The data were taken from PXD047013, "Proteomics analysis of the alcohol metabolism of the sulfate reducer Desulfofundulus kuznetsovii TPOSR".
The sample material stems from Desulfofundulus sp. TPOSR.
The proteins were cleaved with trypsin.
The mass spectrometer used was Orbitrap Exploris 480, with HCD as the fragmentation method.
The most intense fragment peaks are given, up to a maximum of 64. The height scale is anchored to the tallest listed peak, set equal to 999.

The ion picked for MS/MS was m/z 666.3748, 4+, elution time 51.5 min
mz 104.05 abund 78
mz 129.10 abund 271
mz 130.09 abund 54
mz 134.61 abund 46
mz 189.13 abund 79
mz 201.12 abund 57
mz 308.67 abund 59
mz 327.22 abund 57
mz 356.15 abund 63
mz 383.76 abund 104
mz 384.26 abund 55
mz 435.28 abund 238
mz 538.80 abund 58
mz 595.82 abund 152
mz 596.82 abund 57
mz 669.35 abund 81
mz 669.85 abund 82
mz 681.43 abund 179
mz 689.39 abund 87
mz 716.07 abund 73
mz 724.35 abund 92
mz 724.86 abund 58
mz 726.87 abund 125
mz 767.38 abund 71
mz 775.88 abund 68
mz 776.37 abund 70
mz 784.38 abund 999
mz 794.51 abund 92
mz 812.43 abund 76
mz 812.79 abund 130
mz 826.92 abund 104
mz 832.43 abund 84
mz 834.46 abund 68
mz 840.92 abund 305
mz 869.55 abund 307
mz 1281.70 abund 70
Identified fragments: 189.13 (y2), 435.28 (y8(2+)), 538.80 (b10(2+)), 595.82 (b11(2+)), 669.35 (b12(2+)), 669.85 (b12(2+)+i), 681.43 (internal PTLKQI), 726.87 (b13(2+)), 784.38 (b14(2+)), 834.46 (b8), 840.92 (b15(2+)), 869.55 (y8)
Candidate sequences:
  LREAGAHVLENFDDLIPTLKQILG - 90%
Calculated monoisotopic mass: 2661.4490 Da
Precursor error: +7.9 ppm
Share of listed intensity explained: 57%
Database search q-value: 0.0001
Protein: Succinyl-CoA synthetase alpha subunit (SAMN02745219_00432, A0A1M6BKY5)
Position in protein: 275-298
Observed mass: 2661.470 Da
Order taken from the database: L1-V8, L9-E10, P17-I22, L23-G24